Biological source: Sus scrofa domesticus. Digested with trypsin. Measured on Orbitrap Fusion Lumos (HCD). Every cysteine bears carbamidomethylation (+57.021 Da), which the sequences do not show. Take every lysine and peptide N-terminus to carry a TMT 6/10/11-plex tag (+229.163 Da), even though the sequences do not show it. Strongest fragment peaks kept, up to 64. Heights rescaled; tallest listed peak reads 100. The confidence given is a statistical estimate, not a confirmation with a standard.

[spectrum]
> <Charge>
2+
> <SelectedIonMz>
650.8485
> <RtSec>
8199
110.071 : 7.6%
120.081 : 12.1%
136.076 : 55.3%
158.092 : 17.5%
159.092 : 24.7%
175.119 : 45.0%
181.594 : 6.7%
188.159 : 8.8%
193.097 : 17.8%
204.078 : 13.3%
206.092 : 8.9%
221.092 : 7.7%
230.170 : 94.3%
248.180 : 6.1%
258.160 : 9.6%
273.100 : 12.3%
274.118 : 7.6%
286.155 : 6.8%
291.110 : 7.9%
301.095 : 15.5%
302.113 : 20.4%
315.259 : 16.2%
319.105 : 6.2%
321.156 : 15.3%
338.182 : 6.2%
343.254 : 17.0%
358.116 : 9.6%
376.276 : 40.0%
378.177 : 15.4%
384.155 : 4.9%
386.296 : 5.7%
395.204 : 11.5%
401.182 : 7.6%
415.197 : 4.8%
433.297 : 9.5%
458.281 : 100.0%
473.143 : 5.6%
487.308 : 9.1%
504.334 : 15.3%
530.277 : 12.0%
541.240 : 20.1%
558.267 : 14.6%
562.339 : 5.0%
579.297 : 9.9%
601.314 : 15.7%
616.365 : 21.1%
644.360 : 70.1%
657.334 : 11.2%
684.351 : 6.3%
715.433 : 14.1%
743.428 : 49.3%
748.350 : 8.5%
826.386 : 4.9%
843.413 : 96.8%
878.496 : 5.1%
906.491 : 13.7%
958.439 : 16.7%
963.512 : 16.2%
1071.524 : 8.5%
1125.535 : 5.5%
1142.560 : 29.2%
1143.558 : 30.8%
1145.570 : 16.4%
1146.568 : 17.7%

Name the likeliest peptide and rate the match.
1. LDWVYGYR (confidence 99%)

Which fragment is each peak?
- imm(Y), 136.076
- y1-NH3, 158.092
- imm(W), 159.092
- y1, 175.119
- internal YG-CO, 193.097
- internal YG, 221.092
- cleaved tag, 230.170
- internal WV-CO, 258.160
- internal DW-CO, 274.118
- internal WV, 286.155
- internal DW, 302.113
- a1, 315.259
- y2-NH3, 321.156
- y2, 338.182
- b1, 343.254
- y3-NH3, 378.177
- internal YGY, 384.155
- y3, 395.204
- internal DWV, 401.182
- b2, 458.281
- y4-NH3, 541.240
- y4, 558.267
- a3, 616.365
- b3, 644.360
- y5, 657.334
- a4, 715.433
- b4, 743.428
- y6-NH3, 826.386
- y6, 843.413
- a5, 878.496
- b5, 906.491
- y7, 958.439
- b6, 963.512
Likely interfering peptide: DGQAM(ox)LWDLNEGK [z=3] - y1 376.276, y2 433.297, b3 530.277, y3 562.339, b4 601.314, b5 748.350